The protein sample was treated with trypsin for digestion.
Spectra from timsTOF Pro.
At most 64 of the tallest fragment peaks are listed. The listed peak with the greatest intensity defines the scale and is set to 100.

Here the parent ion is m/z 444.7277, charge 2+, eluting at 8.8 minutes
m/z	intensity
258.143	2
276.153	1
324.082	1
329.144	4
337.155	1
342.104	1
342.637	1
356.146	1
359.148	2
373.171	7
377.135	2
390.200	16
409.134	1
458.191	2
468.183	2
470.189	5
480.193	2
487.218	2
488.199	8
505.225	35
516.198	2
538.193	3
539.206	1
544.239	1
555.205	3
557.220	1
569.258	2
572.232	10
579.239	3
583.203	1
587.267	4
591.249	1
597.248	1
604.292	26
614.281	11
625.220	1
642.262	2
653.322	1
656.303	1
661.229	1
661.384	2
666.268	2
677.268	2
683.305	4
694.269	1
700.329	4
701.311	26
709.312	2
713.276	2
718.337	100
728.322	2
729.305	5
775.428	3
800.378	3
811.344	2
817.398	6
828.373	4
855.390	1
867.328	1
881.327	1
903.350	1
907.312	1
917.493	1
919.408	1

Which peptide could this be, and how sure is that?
{"AVNVDNEK": 0.99}

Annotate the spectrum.
258.143 = y2-H2O, 276.153 = y2, 329.144 = internal-NVD, 373.171 = y3-NH3, 390.200 = y3, 458.191 = internal-VDNE, 487.218 = y4-H2O, 488.199 = y4-NH3, 505.225 = y4, 587.267 = y5-NH3, 604.292 = y5, 700.329 = y6-H2O, 701.311 = y6-NH3, 718.337 = y6, 800.378 = y7-NH3, 817.398 = y7

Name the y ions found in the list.
y2, y3, y4, y5, y6 and y7.